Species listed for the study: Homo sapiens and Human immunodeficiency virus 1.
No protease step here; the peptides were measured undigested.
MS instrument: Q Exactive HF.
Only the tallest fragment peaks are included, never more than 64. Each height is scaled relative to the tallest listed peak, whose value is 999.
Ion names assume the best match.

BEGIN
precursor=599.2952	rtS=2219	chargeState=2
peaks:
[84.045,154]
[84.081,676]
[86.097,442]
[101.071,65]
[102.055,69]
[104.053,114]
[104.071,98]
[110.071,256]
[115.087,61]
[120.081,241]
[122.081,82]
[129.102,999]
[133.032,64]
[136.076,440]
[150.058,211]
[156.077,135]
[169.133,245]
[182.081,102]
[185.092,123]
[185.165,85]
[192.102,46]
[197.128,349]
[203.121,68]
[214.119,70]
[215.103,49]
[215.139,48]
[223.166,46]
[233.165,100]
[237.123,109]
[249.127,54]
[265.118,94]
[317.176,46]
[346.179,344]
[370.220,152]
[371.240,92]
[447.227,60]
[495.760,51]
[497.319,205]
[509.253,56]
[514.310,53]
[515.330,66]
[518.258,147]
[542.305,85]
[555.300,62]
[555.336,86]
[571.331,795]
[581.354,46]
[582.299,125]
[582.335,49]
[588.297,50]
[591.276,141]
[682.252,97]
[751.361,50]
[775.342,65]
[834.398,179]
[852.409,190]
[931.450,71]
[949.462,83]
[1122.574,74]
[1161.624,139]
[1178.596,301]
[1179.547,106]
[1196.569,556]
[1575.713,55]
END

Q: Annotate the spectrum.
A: 84.081 (immonium K-NH3), 136.076 (immonium Y), 346.179 (y3), 150.058 (y1), 852.409 (b7), 834.398 (b7-H2O), 84.045 (immonium E-H2O), 104.053 (immonium M), 237.123 (a2), 265.118 (b2), 949.462 (b8), 931.450 (b8-H2O), 102.055 (immonium E), 101.071 (immonium Q), 447.227 (y4), 509.253 (y9-NH3²⁺), 249.127 (y2), 751.361 (b6)

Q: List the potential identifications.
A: YTKETQTPVM (confidence 99%)